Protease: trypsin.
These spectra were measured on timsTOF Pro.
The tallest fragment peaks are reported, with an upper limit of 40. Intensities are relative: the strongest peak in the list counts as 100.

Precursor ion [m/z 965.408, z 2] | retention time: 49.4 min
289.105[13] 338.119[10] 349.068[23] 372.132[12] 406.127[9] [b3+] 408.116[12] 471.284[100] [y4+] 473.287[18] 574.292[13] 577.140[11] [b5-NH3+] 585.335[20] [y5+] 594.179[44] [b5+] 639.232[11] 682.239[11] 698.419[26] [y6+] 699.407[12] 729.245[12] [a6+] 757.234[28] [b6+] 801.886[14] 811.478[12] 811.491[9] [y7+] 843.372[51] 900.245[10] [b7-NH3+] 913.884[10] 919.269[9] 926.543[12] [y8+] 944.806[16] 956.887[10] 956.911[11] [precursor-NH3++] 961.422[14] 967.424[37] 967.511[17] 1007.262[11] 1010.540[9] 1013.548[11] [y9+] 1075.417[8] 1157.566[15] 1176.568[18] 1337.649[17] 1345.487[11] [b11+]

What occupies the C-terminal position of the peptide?
K (lysine).

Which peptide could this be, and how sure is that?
{"NMC(cam)GMYC(cam)SDLLNPNLK": 0.99}